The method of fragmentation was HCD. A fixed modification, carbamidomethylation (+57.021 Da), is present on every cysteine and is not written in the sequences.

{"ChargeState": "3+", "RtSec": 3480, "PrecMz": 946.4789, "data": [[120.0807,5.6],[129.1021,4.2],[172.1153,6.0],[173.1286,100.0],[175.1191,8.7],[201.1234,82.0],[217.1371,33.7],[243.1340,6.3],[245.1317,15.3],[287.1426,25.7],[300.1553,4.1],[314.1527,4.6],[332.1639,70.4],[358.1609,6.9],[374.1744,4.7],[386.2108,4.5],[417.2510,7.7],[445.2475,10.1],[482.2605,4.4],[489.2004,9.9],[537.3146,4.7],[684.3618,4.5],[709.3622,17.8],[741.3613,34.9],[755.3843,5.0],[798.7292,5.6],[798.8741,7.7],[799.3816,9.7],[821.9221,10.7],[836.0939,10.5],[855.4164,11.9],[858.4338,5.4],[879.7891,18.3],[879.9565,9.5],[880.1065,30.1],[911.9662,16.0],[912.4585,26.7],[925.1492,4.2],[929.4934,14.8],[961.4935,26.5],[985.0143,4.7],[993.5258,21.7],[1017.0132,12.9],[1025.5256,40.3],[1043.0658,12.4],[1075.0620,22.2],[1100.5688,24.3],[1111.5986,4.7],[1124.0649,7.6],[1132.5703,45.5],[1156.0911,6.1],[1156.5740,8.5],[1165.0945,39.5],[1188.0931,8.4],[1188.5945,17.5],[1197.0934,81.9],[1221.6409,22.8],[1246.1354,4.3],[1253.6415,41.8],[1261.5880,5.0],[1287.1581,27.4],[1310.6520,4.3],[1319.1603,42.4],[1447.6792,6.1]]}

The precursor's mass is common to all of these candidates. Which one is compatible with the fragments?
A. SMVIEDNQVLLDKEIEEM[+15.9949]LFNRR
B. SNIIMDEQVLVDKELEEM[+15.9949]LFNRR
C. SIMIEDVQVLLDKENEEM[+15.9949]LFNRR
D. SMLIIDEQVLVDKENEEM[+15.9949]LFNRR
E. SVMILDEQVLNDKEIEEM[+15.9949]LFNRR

C - SIMIEDVQVLLDKENEEM[+15.9949]LFNRR.

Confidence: 99%
Peak assignments: F immonium at 120.0807, a2 at 173.1286, y1 at 175.1191, b2 at 201.1234, int. IM-CO at 217.1371, int. IE at 243.1340, int. IM at 245.1317, b3-H2O at 314.1527, b3 at 332.1639, int. IED at 358.1609, int. MIE at 374.1744, a4 at 417.2510, b4 at 445.2475, int. MIED at 489.2004, y11-CH4SO²⁺ at 709.3622, y11²⁺ at 741.3613, y12²⁺ at 798.8741, y12²⁺ isotope at 799.3816, y20³⁺ at 836.0939, y13²⁺ at 855.4164, y14-CH4SO²⁺ at 879.9565, y14²⁺ at 911.9662, prec-CH4SO³⁺ at 925.1492, y15-CH4SO²⁺ at 929.4934, y15²⁺ at 961.4935, y16-CH4SO²⁺ at 993.5258, y16-NH3²⁺ at 1017.0132, y16²⁺ at 1025.5256, y17²⁺ at 1075.0620, y18-CH4SO²⁺ at 1100.5688, y18-NH3²⁺ at 1124.0649, y18²⁺ at 1132.5703, b20²⁺ at 1197.0934, y20-CH4SO²⁺ at 1221.6409, y20²⁺ at 1253.6415, y21-CH4SO²⁺ at 1287.1581, y21-NH3²⁺ at 1310.6520, y21²⁺ at 1319.1603